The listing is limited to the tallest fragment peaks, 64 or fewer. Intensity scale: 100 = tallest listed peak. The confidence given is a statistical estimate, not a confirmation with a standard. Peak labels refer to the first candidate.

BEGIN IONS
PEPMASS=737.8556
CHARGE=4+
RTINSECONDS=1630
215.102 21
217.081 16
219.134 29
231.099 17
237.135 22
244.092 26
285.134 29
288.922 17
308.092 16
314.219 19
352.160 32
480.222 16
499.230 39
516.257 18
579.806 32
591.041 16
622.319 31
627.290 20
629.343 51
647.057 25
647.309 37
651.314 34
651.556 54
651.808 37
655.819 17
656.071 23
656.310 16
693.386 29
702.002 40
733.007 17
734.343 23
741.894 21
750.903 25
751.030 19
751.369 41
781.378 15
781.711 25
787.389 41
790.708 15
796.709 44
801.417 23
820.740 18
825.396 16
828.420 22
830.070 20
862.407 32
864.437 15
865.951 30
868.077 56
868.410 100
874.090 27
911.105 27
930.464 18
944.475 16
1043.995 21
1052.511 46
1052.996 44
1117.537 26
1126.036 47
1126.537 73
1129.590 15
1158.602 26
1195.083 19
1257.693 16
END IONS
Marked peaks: 219.134 = y2; 314.219 = b3; 352.160 = internal HVD; 480.222 = internal HVDQ; 499.230 = internal DFHV; 579.806 = b9^2+; 629.343 = b5; 693.386 = b11^2+; 702.002 = b17^3+; 741.894 = b12-H2O^2+; 750.903 = b12^2+; 751.030 = b18^3+; 751.369 = b18^3+ isotope; 796.709 = b19^3+; 801.417 = b13^2+; 865.951 = b14^2+; 868.077 = b21^3+; 868.410 = b21^3+ isotope; 930.464 = b15^2+; 1043.995 = b17-NH3^2+; 1052.511 = b17^2+; 1117.537 = b18-NH3^2+; 1126.036 = b18^2+; 1126.537 = b18^2+ isotope; 1158.602 = b9; 1257.693 = b10
Plausible peptides:
1. KGKWERPFEVKDTEEEDFHVDQVT, 0.99
Calculated mass: 2947.3988 Da | Matched intensity: 51% | Bonds covered: 14 of 23 | Protein's organism: Homo sapiens | Observed mass: 2947.393 Da | Residues the ladder does not order: K1-K3, W4-E5, R6-E9, E16-D17, V20-D21, V23-T24

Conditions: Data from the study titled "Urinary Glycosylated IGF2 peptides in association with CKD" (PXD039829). Sampled organism(s): Homo sapiens. Sample conditions: material: urine; method: CE-MS/MS, Orbitrap Velos, positive mode, HCD. No enzymatic digestion preceded the measurement of these peptides.